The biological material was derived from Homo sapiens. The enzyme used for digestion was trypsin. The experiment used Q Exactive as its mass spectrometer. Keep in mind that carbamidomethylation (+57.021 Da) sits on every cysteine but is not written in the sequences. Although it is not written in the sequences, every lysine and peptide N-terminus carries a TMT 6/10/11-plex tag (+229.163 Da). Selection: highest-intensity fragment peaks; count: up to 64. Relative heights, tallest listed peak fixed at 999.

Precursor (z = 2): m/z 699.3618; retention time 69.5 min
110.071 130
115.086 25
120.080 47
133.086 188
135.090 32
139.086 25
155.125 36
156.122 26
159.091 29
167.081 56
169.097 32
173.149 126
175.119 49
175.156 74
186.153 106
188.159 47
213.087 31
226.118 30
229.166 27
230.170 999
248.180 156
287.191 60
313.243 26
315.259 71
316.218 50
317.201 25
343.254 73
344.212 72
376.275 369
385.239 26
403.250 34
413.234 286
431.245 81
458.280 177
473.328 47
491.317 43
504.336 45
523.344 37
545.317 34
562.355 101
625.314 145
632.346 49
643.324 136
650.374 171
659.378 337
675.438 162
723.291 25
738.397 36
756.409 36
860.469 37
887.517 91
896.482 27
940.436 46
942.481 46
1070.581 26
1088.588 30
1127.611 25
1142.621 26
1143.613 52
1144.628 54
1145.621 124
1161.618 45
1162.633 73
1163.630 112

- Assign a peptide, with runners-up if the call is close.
  LDSSY(ph)FK (fairly high)

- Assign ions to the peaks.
  intact tag	230.170
y1+	376.275
b2+	458.280
precursor-H3PO4++	650.374
b1+	343.254
a1+	315.259
b4+	632.346
imm(F)	120.080
y5+	940.436
y2+	523.344
b3+	545.317

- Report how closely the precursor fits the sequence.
  Calculation gives m/z 699.3595, hence an error of +3.2 ppm.

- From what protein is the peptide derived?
  Protein FAM83B (FAM83B, Q5T0W9), residues 332 to 338.